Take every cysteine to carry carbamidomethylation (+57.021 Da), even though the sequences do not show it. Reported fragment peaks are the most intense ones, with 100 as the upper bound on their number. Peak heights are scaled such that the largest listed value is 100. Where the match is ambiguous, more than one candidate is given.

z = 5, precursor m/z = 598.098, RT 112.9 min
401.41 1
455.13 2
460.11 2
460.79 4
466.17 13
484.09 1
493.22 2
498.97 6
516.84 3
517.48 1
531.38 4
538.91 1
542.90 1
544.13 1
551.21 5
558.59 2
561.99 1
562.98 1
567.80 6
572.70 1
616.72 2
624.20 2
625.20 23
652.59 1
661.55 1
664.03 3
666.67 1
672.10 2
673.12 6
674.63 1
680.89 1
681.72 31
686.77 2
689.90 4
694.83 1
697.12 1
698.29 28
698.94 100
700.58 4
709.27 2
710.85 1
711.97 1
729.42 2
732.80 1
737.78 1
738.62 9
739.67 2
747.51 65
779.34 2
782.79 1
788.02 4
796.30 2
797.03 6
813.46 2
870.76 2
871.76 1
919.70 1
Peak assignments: 516.84 is y8^2, 625.20 is y10^2 +SE, 698.29 is y11^2 +F, 813.46 is y13^2 +MV, 870.76 is y14^2 +N, 681.72 is b12^2
Candidate: DQAVRDTANEFNMVFSEIPLRLFHH, 90%
Modifications: none
Intensity explained: 24%
Backbone bonds with an ion: 5 of 24
Observed mass: 2985.454 Da

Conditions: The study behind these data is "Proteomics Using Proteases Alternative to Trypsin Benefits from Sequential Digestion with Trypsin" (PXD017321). Taxonomy: Schizosaccharomyces pombe OY26. Sample conditions: strain: oy26; material: whole cell lysate; extract: in-gel digest with AspN. The protein sample was treated with Asp-N for digestion. Instrument: LTQ Orbitrap Elite, CID. Fragment m/z values are accurate only to about 0.5.